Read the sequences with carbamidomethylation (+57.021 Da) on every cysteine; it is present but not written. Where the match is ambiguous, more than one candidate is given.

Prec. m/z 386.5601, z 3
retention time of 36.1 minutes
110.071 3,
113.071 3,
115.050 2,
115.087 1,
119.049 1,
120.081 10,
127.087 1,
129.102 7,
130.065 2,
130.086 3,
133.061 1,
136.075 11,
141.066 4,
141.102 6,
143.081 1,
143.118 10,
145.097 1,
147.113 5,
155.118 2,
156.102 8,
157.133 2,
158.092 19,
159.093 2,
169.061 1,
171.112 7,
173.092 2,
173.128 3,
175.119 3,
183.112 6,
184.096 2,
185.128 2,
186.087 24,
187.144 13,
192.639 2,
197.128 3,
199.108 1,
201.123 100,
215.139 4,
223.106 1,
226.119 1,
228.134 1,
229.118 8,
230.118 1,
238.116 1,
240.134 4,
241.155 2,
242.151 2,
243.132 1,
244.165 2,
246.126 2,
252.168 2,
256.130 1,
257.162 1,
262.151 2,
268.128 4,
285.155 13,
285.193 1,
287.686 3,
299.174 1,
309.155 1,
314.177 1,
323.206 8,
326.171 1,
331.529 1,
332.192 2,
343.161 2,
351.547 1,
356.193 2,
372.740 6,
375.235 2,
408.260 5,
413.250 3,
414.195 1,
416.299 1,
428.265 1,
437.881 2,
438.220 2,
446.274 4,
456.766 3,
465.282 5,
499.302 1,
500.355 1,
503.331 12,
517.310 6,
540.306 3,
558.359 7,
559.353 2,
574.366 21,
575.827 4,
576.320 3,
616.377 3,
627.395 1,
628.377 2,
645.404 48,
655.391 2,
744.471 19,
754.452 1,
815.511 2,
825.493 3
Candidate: DINAVAASLRK
Probability correct: 0.99
Also possible: none
PTMs: none
Molecular formula: C49H88N16O16
Monoisotopic mass: 1156.6564 Da
Precursor error: +1.8 ppm
Explained intensity: 65%
Assigned peaks: {"int. AA-CO": 115.087, "y1-H2O": 129.102, "y1-NH3": 130.086, "int. AA": 143.081, "int. AV-CO": 143.118, "y1": 147.113, "int. NA-CO": 158.092, "int. AV": 171.112, "int. NA": 186.087, "a2": 201.123, "int. IN": 228.134, "b2": 229.118, "int. AVA": 242.151, "y4++": 252.168, "int. NAV": 285.155, "y5++": 287.686, "int. INA": 299.174, "y6++": 323.206, "b3": 343.161, "int. NAVA": 356.193, "y7++": 372.740, "y8++": 408.260, "b4": 414.195, "y3": 416.299, "int. ASLR": 428.265, "y9-NH3++": 456.766, "y9++": 465.282, "y4": 503.331, "y5": 574.366, "y6-H2O": 627.395, "y6-NH3": 628.377, "y6": 645.404, "y7": 744.471, "y8": 815.511}

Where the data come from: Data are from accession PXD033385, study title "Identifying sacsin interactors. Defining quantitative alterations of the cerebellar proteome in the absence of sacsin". The study's record names Homo sapiens and Mus musculus. Protein digestion was performed with trypsin. Peptide fragmentation: HCD.